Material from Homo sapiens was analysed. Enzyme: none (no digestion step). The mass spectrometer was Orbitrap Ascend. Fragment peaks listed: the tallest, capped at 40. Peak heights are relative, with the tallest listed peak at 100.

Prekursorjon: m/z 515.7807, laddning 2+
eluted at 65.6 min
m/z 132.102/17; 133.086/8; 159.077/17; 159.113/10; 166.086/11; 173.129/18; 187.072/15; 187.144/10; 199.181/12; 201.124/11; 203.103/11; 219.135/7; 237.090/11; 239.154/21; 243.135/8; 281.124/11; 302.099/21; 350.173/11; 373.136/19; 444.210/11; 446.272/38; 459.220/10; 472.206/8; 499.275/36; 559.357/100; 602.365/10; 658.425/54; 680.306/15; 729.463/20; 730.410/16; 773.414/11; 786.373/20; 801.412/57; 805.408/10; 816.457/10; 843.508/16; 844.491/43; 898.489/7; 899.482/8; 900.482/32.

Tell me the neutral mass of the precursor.
A neutral mass of 1029.547 Da follows from (m/z − 1.00728) × 2.

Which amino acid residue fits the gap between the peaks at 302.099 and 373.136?
Measured gap 71.037 versus residue mass 71.037: a match to alanine (A).

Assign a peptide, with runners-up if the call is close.
* GEDAVISARL - 0.99

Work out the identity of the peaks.
132.102 → y1
159.077 → a2
173.129 → int. IS-CO
187.072 → b2
201.124 → int. IS
302.099 → b3
373.136 → b4
444.210 → a5
446.272 → y4
472.206 → b5
559.357 → y5
658.425 → y6
729.463 → y7
844.491 → y8

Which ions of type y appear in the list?
y1, y4, y5, y6, y7 and y8.